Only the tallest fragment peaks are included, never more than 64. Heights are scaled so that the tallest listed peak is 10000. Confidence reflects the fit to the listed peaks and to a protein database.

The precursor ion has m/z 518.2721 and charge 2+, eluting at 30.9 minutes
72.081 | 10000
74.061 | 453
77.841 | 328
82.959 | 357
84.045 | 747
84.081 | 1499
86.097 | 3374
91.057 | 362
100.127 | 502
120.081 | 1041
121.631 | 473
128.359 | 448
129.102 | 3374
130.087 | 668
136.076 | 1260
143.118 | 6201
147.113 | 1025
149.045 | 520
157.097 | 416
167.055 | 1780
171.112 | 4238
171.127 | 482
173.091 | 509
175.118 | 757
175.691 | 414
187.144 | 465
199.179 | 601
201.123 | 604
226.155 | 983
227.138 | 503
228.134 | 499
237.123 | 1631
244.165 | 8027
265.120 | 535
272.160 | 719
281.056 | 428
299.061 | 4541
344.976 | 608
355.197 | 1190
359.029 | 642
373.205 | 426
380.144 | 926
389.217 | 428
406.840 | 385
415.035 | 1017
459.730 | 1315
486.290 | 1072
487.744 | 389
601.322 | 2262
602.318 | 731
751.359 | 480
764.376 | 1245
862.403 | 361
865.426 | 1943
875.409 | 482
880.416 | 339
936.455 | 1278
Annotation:
147.113 y1 +K
244.165 y2 +P
373.205 y3 +E
486.290 y4 +L
601.322 y5 +D
764.376 y6 +Y
865.426 y7 +T
936.455 y8 +A
171.112 b2 +VA
272.160 b3 +T
129.102 y1-H2O
130.087 y1-NH3
226.155 y2-H2O
227.138 y2-NH3
355.197 y3-H2O
459.730 y8-H2O++
143.118 a2
173.091 AT internal
380.144 TYD internal
72.081 V immonium
74.061 T immonium
84.045 E-H2O immonium
84.081 K-NH3 immonium
86.097 L/I immonium
136.076 Y immonium
Match: VATYDLEPK (near certain)
Mass error: +1.2 ppm | Explained intensity: 71% | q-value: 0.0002 | Measured neutral mass: 1034.530 Da | Order not fixed by the main ion series: none

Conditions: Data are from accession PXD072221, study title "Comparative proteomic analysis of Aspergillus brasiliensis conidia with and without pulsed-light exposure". Species of origin: Aspergillus brasiliensis CBS 101740. Experimental condition: strain: CBS 101740; material: conidia; treatment: untreated control; dose: 0 J/cm2. Enzyme: trypsin. Spectra from Q Exactive HF.